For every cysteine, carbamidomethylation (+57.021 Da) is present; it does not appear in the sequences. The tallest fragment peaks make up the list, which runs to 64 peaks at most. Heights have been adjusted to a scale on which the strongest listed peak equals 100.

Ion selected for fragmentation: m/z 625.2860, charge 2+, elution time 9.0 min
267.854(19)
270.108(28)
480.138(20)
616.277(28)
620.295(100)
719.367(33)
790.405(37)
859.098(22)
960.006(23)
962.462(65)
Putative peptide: ASEGDAVEATSGR (confidence 90%)
Mods: none
Precursor mass error: -0.6 ppm
Matched intensity: 78%
Bonds covered: 4 of 12
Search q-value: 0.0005
Protein match: Lipoprotein (MXAN_1928, Q1DB01)
Protein positions: 185-197
Organism: Myxococcus xanthus
Observed mass: 1248.557 Da
Peak assignments: {"b3-18": 270.108, "precursor-18^2+": 616.277, "y6": 620.295, "y7": 719.367, "y8": 790.405, "y10": 962.462}

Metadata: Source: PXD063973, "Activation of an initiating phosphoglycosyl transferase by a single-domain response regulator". Material from Myxococcus xanthus DK 1622 was analysed. Conditions of this sample: strain: DK1622 background; material: cells. Digestion enzyme: trypsin. Spectra were recorded on Orbitrap Exploris 480 using HCD fragmentation.